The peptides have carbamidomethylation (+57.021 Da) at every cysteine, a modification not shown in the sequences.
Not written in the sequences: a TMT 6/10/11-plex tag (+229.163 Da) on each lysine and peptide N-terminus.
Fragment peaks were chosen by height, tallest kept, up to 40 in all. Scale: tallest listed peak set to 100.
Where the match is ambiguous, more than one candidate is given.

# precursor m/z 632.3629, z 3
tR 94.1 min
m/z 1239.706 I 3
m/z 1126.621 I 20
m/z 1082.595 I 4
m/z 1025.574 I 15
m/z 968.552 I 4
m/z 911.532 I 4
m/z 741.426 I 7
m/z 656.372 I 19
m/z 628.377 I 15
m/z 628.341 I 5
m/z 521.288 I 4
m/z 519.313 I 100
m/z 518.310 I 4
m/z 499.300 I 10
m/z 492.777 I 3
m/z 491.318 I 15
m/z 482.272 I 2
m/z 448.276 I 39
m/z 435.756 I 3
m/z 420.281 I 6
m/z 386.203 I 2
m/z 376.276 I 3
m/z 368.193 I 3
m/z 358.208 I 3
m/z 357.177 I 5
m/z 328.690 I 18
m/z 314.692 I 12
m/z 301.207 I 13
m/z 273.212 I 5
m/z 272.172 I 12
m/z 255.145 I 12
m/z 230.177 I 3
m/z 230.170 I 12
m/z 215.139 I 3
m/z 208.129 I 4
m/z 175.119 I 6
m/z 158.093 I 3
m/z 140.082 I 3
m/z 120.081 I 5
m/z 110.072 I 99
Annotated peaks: {"y1": 175.119, "y2": 272.172, "y4": 499.300, "y5": 628.341, "y6": 741.426, "y8": 911.532, "y9": 968.552, "y10": 1025.574, "y11": 1126.621, "y12": 1239.706, "b1": 301.207, "b2": 448.276, "b3": 519.313, "b4": 656.372, "b4(2+)": 328.690, "b6(2+)": 435.756, "b8(2+)": 492.777, "b9(2+)": 521.288, "y1-17": 158.093, "y2-17": 255.145, "y4-17": 482.272, "a1": 273.212, "a2": 420.281, "a3": 491.318, "a4": 628.377, "internal IT": 215.139, "internal LEN": 357.177, "imm H": 110.072, "imm F": 120.081, "tag ion": 230.170}
Best hit: AFAHITGGGLLENIPR
Estimated probability: 0.99
Modified residues: only the fixed ones
Calculated mass: 1894.0628 Da
Matched intensity: 92%
Cleavages seen: 14 of 15
Organism: Homo sapiens
Stretches of unproven order: N13-I14

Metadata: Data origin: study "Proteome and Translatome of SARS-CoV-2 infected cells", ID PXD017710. Biological source: Homo sapiens. The sample: run type: fraction series; material: cells; fraction: 8. The proteins underwent trypsin digestion. Which instrument and fragmentation? Q Exactive HF and HCD.